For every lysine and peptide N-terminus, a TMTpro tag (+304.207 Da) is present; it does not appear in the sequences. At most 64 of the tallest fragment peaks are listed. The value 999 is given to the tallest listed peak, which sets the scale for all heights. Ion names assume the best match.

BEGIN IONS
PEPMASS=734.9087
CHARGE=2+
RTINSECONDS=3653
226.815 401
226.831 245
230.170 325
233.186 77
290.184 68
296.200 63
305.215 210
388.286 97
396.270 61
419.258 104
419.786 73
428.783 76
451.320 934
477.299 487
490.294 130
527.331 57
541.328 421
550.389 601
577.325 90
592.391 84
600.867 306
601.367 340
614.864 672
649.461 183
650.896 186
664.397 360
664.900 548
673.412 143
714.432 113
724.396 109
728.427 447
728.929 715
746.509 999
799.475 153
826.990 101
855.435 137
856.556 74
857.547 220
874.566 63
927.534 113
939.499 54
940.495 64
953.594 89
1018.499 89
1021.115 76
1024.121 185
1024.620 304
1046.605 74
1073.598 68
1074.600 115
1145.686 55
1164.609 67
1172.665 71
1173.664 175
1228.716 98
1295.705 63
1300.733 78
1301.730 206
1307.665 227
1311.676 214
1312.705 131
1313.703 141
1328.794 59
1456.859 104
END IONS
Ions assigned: 451.320 is y1 +K, 419.258 is b1 +N, 490.294 is b2 +A, 577.325 is b3 +S, 724.396 is b4 +F, 855.435 is b5 +M, 1018.499 is b6 +Y, 305.215 is whole tag
Proposed sequence: NASFMYK, probability 0.90
Elemental formula: C55[13C]14H107N11[15N]4O17S
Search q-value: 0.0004
Source protein: Large ribosomal subunit assembly factor BipA (typA, Q6MRF0)
Observed mass: 1467.803 Da
Likely co-fragmented peptide: TKDQFVQPVVK, 3+, precursor 734.45. Ions: 550.389 is y2, 649.461 is y3, 746.509 is y4, 874.566 is y5, 953.594 is b3, 1228.716 is b5

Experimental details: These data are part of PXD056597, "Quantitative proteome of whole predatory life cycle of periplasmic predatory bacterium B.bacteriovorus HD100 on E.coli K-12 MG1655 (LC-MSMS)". Organism: Bdellovibrio bacteriovorus HD100. The sample was digested using trypsin. Note that the instrument was Orbitrap Fusion Lumos.